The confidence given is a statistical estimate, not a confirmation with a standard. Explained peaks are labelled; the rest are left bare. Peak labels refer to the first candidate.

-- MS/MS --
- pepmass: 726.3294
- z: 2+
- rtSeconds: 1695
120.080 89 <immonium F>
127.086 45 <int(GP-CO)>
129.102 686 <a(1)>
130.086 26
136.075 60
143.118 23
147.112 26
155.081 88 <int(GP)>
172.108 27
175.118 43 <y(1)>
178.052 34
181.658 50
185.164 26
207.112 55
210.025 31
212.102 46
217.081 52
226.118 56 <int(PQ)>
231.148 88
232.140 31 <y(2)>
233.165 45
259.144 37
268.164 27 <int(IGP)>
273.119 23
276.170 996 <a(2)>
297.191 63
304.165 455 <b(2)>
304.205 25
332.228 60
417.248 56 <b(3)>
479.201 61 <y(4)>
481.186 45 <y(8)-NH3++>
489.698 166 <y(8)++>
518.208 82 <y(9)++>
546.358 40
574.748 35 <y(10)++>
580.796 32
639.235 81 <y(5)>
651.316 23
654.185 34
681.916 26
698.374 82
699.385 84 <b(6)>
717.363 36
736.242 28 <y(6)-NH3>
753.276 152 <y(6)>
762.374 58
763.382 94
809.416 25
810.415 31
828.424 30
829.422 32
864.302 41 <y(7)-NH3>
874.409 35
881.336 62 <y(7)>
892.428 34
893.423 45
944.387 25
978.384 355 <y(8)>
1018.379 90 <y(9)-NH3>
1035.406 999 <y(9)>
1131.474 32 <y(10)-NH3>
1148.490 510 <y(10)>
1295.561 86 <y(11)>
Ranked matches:
  (+57.02)-VFIGPQNC(+57.02)SC(+57.02)GR (prob. 80%)

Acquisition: The sample was prepared from Mus musculus. Conditions of this sample: material: keratinocytes; genotype: Cre-inducible TurboID-MAP3K1 transgenic. Digestion: trypsin. Fragmentation was carried out by HCD, with Orbitrap Eclipse as the instrument.